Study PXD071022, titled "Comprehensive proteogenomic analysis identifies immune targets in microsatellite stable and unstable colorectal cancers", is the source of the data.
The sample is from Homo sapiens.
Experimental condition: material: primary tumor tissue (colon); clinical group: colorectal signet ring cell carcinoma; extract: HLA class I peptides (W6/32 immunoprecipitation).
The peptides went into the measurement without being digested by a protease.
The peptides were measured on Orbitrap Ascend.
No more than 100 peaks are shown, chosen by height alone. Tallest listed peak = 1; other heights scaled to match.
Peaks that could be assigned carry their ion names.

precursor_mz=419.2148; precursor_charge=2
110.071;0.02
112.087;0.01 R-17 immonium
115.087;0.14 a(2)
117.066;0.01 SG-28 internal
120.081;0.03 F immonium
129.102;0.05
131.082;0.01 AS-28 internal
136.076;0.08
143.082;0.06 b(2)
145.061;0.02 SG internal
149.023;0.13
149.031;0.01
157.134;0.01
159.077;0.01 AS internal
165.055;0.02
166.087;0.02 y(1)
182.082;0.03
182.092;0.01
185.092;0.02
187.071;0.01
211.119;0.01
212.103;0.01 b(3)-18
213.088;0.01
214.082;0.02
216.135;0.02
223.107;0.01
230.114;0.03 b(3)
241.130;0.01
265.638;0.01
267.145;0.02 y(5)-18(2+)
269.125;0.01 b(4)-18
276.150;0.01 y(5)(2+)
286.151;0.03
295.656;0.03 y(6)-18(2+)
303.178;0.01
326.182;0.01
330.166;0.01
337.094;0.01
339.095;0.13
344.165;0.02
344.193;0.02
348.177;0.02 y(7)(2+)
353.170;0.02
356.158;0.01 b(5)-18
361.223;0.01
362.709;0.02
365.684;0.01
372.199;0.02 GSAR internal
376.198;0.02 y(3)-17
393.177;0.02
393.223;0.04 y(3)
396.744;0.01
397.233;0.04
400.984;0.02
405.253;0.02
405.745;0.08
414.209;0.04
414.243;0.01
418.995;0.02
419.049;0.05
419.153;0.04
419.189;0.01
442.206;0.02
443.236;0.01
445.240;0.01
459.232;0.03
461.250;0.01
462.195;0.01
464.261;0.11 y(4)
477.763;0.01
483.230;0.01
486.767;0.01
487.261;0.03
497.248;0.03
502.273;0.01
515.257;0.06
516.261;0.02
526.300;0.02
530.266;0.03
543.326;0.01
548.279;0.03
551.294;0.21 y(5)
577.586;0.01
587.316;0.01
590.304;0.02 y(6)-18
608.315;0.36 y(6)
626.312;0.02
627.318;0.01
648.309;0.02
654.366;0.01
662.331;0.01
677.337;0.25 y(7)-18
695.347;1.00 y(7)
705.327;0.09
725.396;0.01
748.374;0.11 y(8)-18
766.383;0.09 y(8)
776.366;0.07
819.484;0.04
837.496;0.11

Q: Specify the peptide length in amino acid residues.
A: The peptide has 9 residues.

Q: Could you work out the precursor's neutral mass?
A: Take the m/z, subtract 1.00728, multiply what remains by 2, and you get 836.415 Da.

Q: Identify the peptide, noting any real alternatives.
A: AASGSARAF
Conf.: firm
Runners-up: none in contention

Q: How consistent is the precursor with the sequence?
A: Error +1.2 ppm vs. calculated m/z 419.2143.

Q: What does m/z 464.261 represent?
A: The ion at m/z 464.261 is y(4), corresponding to the last 4 residues (ARAF), charge 1+.

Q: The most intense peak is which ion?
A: Peak at m/z 695.347, assigned y(7): the last 7 residues (SGSARAF), charge 1+.

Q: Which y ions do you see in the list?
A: y1, y3, y4, y5, y6, y7 and y8.